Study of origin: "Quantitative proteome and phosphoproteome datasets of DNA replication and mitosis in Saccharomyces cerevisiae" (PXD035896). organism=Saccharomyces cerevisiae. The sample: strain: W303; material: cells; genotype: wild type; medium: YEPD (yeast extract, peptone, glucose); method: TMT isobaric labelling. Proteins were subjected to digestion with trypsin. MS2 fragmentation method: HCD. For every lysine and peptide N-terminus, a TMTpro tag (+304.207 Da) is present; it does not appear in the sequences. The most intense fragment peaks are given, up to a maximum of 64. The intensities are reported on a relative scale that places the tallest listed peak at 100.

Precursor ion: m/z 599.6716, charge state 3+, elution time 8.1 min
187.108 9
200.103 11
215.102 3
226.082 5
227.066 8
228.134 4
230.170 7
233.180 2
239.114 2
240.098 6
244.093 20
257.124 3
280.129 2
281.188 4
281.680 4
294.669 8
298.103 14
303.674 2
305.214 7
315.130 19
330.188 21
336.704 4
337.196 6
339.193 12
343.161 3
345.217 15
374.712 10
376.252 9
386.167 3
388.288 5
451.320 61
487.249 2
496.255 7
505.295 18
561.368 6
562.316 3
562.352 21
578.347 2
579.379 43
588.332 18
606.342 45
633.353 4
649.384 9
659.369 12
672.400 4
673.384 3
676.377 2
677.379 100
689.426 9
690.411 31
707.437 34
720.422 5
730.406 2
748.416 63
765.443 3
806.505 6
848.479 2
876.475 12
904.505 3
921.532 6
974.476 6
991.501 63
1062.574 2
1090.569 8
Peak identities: 451.32 [y1], 579.38 [y2], 707.44 [y3], 806.51 [y4], 921.53 [y5], 376.25 [b1], 505.30 [b2], 606.34 [b3], 677.38 [b4], 748.42 [b5], 876.48 [b6], 991.50 [b7], 1090.57 [b8], 561.37 [y2-H2O], 562.35 [y2-NH3], 281.68 [y2-NH3++], 689.43 [y3-H2O], 690.41 [y3-NH3], 904.51 [y5-NH3], 588.33 [b3-H2O], 659.37 [b4-H2O], 730.41 [b5-H2O], 974.48 [b7-NH3], 578.35 [a3], 649.38 [a4], 720.42 [a5], 848.48 [a6], 1062.57 [a8], 187.11 [internal DV-CO], 200.10 [internal AQ], 215.10 [internal DV], 228.13 [internal VQ], 244.09 [internal QD], 257.12 [internal QQ], 315.13 [internal AQD], 343.16 [internal QDV], 386.17 [internal AAQD], 305.21 [intact tag]
ID: AETAAQDVQQK
Estimated confidence: confident, 99%
Could also be: none
Calculated monoisotopic mass: 1795.9925 Da; Precursor error: +0.2 ppm; Explained intensity: 81%; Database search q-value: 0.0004; Measured neutral mass: 1795.993 Da